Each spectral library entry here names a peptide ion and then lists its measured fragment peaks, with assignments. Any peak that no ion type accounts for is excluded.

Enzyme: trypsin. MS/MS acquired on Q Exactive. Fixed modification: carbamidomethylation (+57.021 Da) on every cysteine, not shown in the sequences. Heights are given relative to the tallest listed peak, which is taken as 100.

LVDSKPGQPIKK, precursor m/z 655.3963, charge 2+
129.102=100 y1-H2O
130.086=6 y1-NH3
147.112=8 y1
185.165=56 a2
213.160=19 b2
216.135=18 int(SK)
275.208=8 y2
283.140=11 int(PGQ)
328.185=7 b3
339.241=13 int(PIK)
380.191=9 int(PGQP)
485.345=26 y4
493.275=6 int(PGQPI)
670.428=7 y6
767.478=67 y7
1097.613=15 y10
Match probability: 99%

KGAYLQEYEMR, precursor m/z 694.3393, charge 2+
136.076=100 imm(Y)
175.120=67 y1
257.162=47 b3
306.160=55 y2
855.368=84 y6
Match probability: 99%

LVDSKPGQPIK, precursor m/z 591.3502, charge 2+
129.103=72 y1-H2O
130.087=12 y1-NH3
147.113=23 y1
183.150=17 int(PI-CO)
185.166=78 a2
198.124=3 int(SK-H2O)
203.067=3 int(DS)
211.145=6 int(PI)
213.160=20 b2
215.104=3 int(VD)
216.135=14 int(SK)
260.198=2 y2
283.141=26 int(PGQ)
313.150=5 int(DSK-H2O)
328.188=9 b3
331.161=2 int(DSK)
357.251=36 y3
380.194=3 int(PGQP)
384.245=2 y7^2+
468.283=4 y4-NH3
485.276=4 y9^2+
493.276=5 int(PGQPI)
542.328=3 y5
622.354=4 b6-H2O
639.386=100 y6
767.475=4 y7
854.510=6 y8
969.543=45 y9
Match probability: 99%

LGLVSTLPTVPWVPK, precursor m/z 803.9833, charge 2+
129.102=30 y1-H2O
143.118=13 a2
159.092=15 imm(W)
171.113=33 b2
215.138=10 int(TL)
226.154=7 y2-H2O
244.165=74 y2
270.182=12 int(GLV)
284.139=100 int(PW)
284.196=60 b3
343.234=10 y3
355.270=19 a4
383.208=86 int(VPW)
383.263=12 b4
626.365=57 y5
680.376=19 int(PTVPWV)
923.534=58 y8
Match probability: 99%